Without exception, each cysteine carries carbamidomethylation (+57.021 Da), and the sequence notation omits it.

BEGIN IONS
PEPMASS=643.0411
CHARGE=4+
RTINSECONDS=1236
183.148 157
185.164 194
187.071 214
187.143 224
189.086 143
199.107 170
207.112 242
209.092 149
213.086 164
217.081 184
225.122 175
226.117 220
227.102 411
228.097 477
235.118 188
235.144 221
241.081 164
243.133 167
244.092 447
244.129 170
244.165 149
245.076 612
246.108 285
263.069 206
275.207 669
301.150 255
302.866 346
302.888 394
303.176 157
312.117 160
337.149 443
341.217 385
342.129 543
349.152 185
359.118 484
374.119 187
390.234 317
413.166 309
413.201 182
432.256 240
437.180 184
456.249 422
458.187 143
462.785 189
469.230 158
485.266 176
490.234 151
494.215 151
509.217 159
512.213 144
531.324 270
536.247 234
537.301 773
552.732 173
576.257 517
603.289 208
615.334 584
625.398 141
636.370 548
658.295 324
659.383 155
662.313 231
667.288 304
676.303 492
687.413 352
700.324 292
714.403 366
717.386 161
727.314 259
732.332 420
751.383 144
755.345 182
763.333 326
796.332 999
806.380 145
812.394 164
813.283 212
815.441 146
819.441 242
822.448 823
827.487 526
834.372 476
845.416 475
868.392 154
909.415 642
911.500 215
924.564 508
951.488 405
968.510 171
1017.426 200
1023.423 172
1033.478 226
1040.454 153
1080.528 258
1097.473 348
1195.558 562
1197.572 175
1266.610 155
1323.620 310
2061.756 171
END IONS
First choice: ASTGPHPDAPEDAGADEEWVFDKK
Posterior probability: 0.99
Elemental formula: C112H161N29O41 | Error: -2.0 ppm | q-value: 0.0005 | Species: Mus musculus | Observed mass: 2568.135 Da | Residues the ladder does not order: A1-D8, P10-E11, D12-A13, G14-A15
Matched peaks: 822.448 is y6, 537.301 is y4, 275.207 is y2, 1195.558 is y9, 636.370 is y5, 342.129 is internal-PED, 228.097 is internal-STG-H2O, 834.372 is b9, 244.092 is internal-DAG, 951.488 is y7, 763.333 is b8, 390.234 is y3, 1323.620 is y11, 413.166 is internal-DAPE, 246.108 is internal-STG, 1080.528 is y8, 662.313 is y11++, 374.119 is internal-DEE, 755.345 is y13++, 868.392 is y15++, 806.380 is a9

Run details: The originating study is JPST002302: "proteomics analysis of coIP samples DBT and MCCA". The origin of the sample is Mus musculus. The sample: treatment: anti-MCCA antibody pull-down. The proteins underwent trypsin digestion. The spectra come from Q Exactive, and fragmentation was by HCD.